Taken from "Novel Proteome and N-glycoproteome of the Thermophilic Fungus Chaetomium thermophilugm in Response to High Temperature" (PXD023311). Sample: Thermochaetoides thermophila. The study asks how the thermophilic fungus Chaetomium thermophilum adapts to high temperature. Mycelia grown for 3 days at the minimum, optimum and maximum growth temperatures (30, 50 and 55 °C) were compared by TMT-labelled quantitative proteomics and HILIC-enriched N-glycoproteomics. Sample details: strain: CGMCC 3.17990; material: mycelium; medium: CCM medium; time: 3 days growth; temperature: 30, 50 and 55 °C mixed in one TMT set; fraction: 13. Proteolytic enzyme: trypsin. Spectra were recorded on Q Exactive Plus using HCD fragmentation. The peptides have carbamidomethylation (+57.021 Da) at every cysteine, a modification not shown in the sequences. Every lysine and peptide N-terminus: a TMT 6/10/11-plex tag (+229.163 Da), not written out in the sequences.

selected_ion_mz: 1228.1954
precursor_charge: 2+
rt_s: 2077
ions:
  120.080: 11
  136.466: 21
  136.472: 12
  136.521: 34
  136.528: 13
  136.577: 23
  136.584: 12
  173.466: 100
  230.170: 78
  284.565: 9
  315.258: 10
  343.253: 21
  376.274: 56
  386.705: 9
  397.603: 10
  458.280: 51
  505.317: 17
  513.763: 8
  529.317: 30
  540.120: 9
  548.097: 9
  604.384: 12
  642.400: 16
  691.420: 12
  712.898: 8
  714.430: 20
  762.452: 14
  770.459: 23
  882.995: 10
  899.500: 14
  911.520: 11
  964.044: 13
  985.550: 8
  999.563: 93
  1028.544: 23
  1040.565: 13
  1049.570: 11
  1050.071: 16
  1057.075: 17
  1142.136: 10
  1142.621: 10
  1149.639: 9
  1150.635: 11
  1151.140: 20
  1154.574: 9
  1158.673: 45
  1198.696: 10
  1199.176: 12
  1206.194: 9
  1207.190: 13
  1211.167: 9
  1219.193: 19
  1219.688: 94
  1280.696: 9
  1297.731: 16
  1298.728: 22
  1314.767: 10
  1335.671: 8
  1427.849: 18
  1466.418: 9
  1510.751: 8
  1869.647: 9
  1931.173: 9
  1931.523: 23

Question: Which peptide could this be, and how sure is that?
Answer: LDALQEELRPWLASVEK
Posterior probability: 0.99

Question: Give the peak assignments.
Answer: 376.274 is y1, 505.317 is y2, 604.384 is y3, 691.420 is y4, 762.452 is y5, 1158.673 is y8, 1314.767 is y9, 1427.849 is y10, 714.430 is y10^2, 964.044 is y14^2, 999.563 is y15^2, 1057.075 is y16^2, 343.253 is b1, 458.280 is b2, 529.317 is b3, 642.400 is b4, 770.459 is b5, 899.500 is b6, 1028.544 is b7, 1297.731 is b9, 882.995 is b13^2, 1040.565 is b16^2, 1280.696 is b9-NH3, 315.258 is a1, 1219.193 is p-H2O^2, 1219.688 is p-NH3^2, 230.170 is intact tag, 1298.728 is b9 13C

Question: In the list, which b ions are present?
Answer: b1, b2, b3, b4, b5, b6, b7, b9, b13 and b16.

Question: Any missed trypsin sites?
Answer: The peptide contains none.

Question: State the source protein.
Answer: methionine--tRNA ligase (CTHT_0026690, G0S6M0, Chaetomium thermophilum), residues 221 to 237.